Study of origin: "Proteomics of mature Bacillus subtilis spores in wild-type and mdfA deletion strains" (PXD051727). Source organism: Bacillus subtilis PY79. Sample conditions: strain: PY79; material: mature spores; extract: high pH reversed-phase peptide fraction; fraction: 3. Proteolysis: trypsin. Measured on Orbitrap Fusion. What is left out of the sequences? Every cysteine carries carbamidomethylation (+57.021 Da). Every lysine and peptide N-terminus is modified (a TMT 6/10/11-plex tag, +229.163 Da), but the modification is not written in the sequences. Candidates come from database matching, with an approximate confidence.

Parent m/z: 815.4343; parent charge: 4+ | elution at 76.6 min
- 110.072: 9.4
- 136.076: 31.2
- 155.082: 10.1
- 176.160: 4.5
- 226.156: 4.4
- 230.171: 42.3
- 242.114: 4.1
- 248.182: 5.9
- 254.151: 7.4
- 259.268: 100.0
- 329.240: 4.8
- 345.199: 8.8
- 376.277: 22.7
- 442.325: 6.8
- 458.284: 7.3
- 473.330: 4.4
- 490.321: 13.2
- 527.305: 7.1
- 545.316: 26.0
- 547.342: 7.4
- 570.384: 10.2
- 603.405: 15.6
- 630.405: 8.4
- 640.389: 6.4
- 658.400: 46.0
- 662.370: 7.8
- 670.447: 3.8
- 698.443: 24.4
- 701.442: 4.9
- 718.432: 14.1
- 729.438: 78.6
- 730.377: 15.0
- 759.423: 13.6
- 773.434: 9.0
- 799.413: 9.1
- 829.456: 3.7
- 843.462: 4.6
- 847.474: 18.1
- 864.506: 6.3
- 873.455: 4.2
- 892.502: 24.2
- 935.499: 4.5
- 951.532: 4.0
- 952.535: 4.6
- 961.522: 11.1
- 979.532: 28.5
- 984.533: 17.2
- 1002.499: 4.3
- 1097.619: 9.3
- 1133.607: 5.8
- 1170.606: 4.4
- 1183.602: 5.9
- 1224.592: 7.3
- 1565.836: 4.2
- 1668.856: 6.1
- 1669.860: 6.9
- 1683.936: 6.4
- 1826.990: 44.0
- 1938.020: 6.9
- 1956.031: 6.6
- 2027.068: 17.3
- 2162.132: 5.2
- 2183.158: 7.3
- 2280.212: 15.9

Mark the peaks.
376.277 → y1 +K
490.321 → y2 +N
603.405 → y3 +I
718.432 → y4 +D
847.474 → y5 +E
984.533 → y6 +H
1097.619 → y7 +I
1826.990 → y11
1956.031 → y12 +E
2027.068 → y13 +A
2183.158 → y15 +GV
2280.212 → y16 +P
345.199 → b1 +D
458.284 → b2 +L
545.316 → b3 +S
658.400 → b4 +L
729.438 → b5 +A
892.502 → b6 +Y
979.532 → b7 +S
1133.607 → b9 +PG
2162.132 → b16
1938.020 → y12-H2O
527.305 → b3-H2O
640.389 → b4-H2O
961.522 → b7-H2O
630.405 → a4
701.442 → a5
864.506 → a6
951.532 → a7
155.082 → int. PG
242.114 → int. SPG
254.151 → int. PGV
730.377 → int. PCKD
843.462 → int. PCKDI
110.072 → H immonium
136.076 → Y immonium
230.171 → tag ion
952.535 → a7+i

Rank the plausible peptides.
DLSLAYSPGVAEPCKDIHEDINK, probability 0.99

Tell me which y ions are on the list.
y1, y2, y3, y4, y5, y6, y7, y11, y12, y13, y15 and y16.

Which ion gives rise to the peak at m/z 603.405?
The peak at m/z 603.405 belongs to y3, i.e. the last 3 residues (INK), charge 1+.

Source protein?
Bifunctional malic/malolactic enzyme (ytsJ, O34962), residues 31 to 53.

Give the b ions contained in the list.
b1, b2, b3, b4, b5, b6, b7, b9 and b16.